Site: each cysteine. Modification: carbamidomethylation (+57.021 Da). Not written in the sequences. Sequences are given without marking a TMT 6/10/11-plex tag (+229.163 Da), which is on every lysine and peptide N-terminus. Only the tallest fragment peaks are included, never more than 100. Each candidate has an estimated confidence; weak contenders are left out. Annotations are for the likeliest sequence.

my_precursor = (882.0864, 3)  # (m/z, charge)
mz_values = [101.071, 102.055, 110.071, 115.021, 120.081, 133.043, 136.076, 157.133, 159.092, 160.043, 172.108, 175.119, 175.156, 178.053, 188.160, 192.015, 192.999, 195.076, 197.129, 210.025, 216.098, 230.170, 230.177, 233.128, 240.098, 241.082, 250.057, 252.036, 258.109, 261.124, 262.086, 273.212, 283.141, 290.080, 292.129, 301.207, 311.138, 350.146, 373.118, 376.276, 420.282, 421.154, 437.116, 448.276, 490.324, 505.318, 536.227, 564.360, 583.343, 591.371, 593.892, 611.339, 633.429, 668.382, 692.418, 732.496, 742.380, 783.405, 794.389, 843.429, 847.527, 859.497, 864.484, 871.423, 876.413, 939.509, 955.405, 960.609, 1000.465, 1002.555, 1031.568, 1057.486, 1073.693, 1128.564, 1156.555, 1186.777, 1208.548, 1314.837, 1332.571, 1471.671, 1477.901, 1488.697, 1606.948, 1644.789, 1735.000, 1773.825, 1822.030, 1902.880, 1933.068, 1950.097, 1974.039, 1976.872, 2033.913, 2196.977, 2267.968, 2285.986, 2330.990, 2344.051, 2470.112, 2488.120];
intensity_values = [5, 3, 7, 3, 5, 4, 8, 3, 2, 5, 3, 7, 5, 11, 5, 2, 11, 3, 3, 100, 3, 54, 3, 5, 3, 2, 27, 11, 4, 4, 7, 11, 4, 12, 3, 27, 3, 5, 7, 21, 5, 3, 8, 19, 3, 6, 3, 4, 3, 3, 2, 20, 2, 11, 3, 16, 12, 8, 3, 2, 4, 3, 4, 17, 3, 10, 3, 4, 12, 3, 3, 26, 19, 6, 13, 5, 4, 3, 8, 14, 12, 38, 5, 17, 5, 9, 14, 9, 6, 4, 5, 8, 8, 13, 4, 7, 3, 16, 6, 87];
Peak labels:
y1 376.276
y2 505.318
y3 668.382
y4 783.405
y5 939.509
y9 1488.697
y10^2+ 794.389
y11 1644.789
y12 1773.825
y13 1902.880
y14 2033.913
y15 2196.977
y16 2344.051
b1 301.207
b2 448.276
b3 611.339
b4 742.380
b5 871.423
b6 1000.465
b7 1057.486
b8 1156.555
b14 1976.872
y9-NH3 1471.671
a1 273.212
a2 420.282
a3 583.343
a5 843.429
a8 1128.564
precursor-NH3^3+ 876.413
internal PYC 421.154
Imm-E 102.055
Imm-F 120.081
Imm-C(cam) 133.043
Imm-Y 136.076
whole tag 230.170
Interpretation: AFYMEEGVPYCERDYEK [99%]
Modifications: only the fixed ones
Molecular formula: C113[13C]8H176N24[15N]2O36S2
Bond coverage: 13 of 16
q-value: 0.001
Source protein: PDZ and LIM domain protein 7 (PDLIM7, Q9NR12)
Protein's organism: Homo sapiens
Neutral mass: 2643.237 Da

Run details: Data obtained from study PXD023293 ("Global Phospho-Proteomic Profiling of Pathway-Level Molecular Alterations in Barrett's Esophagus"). Organism of origin: Homo sapiens. Experimental condition: material: esophageal biopsy; multiplexed: Barrett's esophagus, paired adjacent normal and non-Barrett's control biopsies. The proteins were cleaved with trypsin. Data were collected on Q Exactive HF-X. Note that fragments of known charge are reported as if singly charged.